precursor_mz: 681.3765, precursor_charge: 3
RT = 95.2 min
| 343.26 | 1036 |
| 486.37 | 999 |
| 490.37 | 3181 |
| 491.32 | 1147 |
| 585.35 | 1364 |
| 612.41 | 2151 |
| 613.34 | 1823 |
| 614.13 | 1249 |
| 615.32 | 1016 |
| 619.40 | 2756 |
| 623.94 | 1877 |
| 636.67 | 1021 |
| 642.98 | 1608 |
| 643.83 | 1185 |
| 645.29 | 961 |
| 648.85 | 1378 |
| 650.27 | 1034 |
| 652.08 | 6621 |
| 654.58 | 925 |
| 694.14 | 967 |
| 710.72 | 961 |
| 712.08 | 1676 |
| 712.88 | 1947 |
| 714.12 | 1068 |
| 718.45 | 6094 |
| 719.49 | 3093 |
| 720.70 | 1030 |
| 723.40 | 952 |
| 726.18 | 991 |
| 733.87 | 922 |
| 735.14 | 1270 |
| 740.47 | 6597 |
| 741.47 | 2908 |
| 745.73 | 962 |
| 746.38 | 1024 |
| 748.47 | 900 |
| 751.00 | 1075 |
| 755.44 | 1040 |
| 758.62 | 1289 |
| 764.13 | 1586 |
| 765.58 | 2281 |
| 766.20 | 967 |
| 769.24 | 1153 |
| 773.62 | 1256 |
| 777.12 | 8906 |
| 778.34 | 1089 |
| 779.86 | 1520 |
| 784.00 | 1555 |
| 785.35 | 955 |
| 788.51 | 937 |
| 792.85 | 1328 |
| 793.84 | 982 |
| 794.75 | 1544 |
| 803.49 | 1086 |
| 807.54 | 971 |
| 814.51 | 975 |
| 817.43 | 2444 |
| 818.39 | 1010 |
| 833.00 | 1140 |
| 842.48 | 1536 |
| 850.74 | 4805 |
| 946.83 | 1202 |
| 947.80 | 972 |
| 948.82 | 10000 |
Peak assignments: y3 343.26, y4 490.37, y5 619.40, y6 718.45, y7 817.43, y12(2+) 652.08, b6 612.41, b7 740.47, b15(2+) 777.12, b16(2+) 850.74, b18(2+) 948.82, b7-NH3 723.40, y4 iso1 491.32, y6 iso1 719.49, b7 iso1 741.47, y7 iso1 818.39
First choice: DAAKLLQPTSAEVVEFPVK (prob. 99%)
Calculated monoisotopic mass: 2041.1096 Da; Precursor mass error: -0.9 ppm; Cleavages seen: 8 of 18; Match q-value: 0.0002; Protein: Carbamoyl phosphate synthase arginine-specific large chain, mitochondrial (arg4, O94313); Organism: Schizosaccharomyces pombe; Precursor neutral mass: 2041.108 Da; Stretches of unproven order: D1-L6, P8-E12, P17-V18

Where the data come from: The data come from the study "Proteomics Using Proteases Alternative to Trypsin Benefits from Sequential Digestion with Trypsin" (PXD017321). This sample is of Schizosaccharomyces pombe OY26 origin. The study compares proteases alternative to trypsin (elastase, AspN, GluC, chymotrypsin, proteinase K), alone or in sequential digestion with trypsin, for protein identification and sequence coverage in fission yeast whole cell lysates. The runs deposited here are replicate digests of one lysate with AspN or GluC. Sample details: strain: oy26; material: whole cell lysate; extract: in-gel digest with AspN. Proteins were proteolysed with Asp-N. Fragmentation by CID; spectra measured on LTQ Orbitrap Elite. Fragment tolerance: 0.5 m/z.